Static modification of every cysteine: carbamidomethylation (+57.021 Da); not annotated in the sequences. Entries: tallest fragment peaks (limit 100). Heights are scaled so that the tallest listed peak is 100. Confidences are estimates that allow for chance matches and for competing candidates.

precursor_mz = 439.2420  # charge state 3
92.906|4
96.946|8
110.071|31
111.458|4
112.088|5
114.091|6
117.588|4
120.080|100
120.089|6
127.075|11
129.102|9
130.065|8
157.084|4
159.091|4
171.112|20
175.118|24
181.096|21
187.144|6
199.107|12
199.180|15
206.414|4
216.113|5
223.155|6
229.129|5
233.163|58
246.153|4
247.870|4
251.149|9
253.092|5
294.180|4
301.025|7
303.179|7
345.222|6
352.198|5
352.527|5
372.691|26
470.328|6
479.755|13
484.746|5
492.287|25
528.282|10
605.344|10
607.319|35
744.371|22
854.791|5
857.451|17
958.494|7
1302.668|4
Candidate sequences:
- FIPTLHDFVAR	0.99
Modifications: none; Elemental formula: C63H94N16O15; Calculated monoisotopic mass: 1314.7085 Da; Matched intensity: 75%; Backbone bonds with an ion: 9 of 10; Protein: Putative Amidohydrolase (NITMOv2_1071, A0A0K2GA91); Location: 222-232; Organism: Nitrospira moscoviensis
Matched peaks: y(1) 175.118, y(2) 246.153, y(3) 345.222, y(4) 492.287, y(5) 607.319, y(6) 744.371, y(6)++ 372.691, y(7) 857.451, y(8) 958.494, y(8)++ 479.755, y(9)++ 528.282, y(2)-NH3 229.129, a(2) 233.163, VA internal 171.112, PT-H2O internal 181.096, PT internal 199.107, LH-CO internal 223.155, LH internal 251.149, HD internal 253.092, TLH internal 352.198, Imm-H 110.071, Imm-R-NH3 112.088, Imm-F 120.080

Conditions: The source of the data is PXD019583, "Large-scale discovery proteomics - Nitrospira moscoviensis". Taxonomy: Nitrospira moscoviensis. Conditions of this sample: run type: fraction series; strain: M-1; genome: NZ_CP011801.1; material: cells; medium: NOB mineral salts medium with nitrite; setting: membrane bioreactor, steady state; extract: soluble protein fraction, high pH reversed-phase fractionated; fraction: high pH fraction 8. Enzyme used for proteolysis: trypsin. MS instrument: Q Exactive.